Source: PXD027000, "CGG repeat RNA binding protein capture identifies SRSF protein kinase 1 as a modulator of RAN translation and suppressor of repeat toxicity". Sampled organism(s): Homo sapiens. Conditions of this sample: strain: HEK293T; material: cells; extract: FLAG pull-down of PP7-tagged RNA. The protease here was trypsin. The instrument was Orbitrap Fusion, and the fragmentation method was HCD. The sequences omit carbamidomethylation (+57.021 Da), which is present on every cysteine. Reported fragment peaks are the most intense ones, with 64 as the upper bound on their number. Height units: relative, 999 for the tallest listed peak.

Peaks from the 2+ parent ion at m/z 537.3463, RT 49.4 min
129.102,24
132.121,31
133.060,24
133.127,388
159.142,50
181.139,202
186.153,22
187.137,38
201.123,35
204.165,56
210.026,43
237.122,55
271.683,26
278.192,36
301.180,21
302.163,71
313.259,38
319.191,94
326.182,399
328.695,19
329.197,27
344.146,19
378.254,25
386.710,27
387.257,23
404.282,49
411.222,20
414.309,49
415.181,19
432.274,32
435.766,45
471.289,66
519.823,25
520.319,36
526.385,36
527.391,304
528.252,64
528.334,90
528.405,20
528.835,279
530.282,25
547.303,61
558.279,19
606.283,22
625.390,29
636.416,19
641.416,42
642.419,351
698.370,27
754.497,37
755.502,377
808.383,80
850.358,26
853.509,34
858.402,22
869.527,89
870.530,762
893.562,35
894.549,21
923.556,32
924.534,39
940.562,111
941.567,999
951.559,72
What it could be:
- K[Label:2H(4)]ADIDLTK[Label:2H(4)]R[Label:13C(6)] - 0.99
Elemental formula: C39[13C]6H74[2H]8N14O15 | Mass error: -0.7 ppm | Bond coverage: 8 of 8 | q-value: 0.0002 | From protein: Small ribosomal subunit protein uS13 (RPS18, P62269) | Protein positions: 47-55 | Organism: Homo sapiens | Precursor neutral mass: 1072.678 Da
Peaks accounted for:
181.139	y1
313.259	y2
414.309	y3
527.391	y4
642.419	y5
755.502	y6
378.254	y6++
870.530	y7
435.766	y7++
941.567	y8
471.289	y8++
204.165	b2
319.191	b3
432.274	b4
547.303	b5
893.562	b8
625.390	y5-NH3
853.509	y7-NH3
923.556	y8-H2O
924.534	y8-NH3
186.153	b2-H2O
187.137	b2-NH3
301.180	b3-H2O
302.163	b3-NH3
530.282	b5-NH3
404.282	a4
528.835	p-NH3++
344.146	int DID
415.181	int ADID